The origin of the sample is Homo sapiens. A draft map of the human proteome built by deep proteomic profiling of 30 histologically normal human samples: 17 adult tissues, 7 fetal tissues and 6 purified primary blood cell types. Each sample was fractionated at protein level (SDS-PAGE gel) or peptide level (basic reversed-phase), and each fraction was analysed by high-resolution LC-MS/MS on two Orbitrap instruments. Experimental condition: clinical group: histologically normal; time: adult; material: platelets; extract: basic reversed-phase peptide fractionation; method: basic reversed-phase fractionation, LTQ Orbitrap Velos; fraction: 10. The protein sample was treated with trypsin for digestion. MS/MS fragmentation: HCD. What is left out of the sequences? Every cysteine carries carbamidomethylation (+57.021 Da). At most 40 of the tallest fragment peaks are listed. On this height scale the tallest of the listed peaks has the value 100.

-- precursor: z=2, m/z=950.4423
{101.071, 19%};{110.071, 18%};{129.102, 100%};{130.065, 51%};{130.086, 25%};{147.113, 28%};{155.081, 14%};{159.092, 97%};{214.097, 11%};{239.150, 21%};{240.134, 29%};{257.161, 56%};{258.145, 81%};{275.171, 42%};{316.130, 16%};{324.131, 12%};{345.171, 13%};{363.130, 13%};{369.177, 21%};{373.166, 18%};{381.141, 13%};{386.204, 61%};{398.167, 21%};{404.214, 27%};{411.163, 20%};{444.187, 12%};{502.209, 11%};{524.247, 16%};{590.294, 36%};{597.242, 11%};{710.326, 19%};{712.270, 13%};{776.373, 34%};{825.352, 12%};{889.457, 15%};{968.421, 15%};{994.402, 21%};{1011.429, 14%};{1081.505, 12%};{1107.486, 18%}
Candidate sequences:
* (carb)-KQDWSDHAIWWEQK 90%
Precursor error: +0.0 ppm; Intensity explained: 75%; Bond coverage: 6 of 13; Residues the ladder does not order: K1-A8
Annotation: 101.071 = imm. Q, 110.071 = imm. H, 129.102 = y1-H2O, 130.086 = y1-NH3, 147.113 = y1, 159.092 = imm. W, 257.161 = y2-H2O, 258.145 = y2-NH3, 275.171 = y2, 316.130 = int WE, 324.131 = int DHA, 345.171 = int WW-CO, 373.166 = int WW, 386.204 = y3-H2O, 398.167 = b3-NH3, 404.214 = y3, 411.163 = int SDHA, 444.187 = int WEQ, 502.209 = int WWE, 590.294 = y4, 776.373 = y5, 889.457 = y6, 994.402 = b8-NH3, 1011.429 = b8, 1107.486 = b9-NH3